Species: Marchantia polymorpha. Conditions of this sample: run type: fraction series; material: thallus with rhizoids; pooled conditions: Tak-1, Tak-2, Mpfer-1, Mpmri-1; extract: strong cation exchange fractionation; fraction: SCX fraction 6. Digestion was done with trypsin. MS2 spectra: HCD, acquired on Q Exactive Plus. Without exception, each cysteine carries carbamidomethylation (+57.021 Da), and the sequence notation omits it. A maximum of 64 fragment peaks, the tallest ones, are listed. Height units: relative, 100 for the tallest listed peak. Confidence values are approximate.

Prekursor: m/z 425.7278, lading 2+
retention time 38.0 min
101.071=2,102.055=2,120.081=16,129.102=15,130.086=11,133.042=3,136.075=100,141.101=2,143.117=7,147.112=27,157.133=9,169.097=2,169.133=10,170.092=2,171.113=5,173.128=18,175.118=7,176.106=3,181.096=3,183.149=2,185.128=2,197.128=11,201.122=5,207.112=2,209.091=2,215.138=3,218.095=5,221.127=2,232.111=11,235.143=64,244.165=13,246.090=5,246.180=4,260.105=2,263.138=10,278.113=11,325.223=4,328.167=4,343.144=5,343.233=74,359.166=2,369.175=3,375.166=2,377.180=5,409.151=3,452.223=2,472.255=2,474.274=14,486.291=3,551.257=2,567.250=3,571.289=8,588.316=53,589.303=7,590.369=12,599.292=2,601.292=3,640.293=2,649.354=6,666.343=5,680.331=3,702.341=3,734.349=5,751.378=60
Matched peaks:
147.112	y1+ +K
246.180	y2+ +V
343.233	y3+ +P
474.274	y4+ +M
588.316	y5+ +N
751.378	y6+ +Y
263.138	b2+ +VY
377.180	b3+ +N
129.102	y1-H2O+
130.086	y1-NH3+
325.223	y3-H2O+
571.289	y5-NH3+
734.349	y6-NH3+
359.166	b3-H2O+
235.143	a2+
169.133	internal PV-CO
197.128	internal PV
218.095	internal NM-CO
246.090	internal NM
278.113	internal YN
328.167	internal MPV
343.144	internal NMP
409.151	internal YNM
136.075	imm. Y
Assignment: VYNMPVK 99%
Formula: C39H63N9O10S
Calculated mass: 849.4419 Da
Cleavages seen: 6 of 6
Taxon: Marchantia polymorpha
Observed mass: 849.441 Da
Stretches of unproven order: none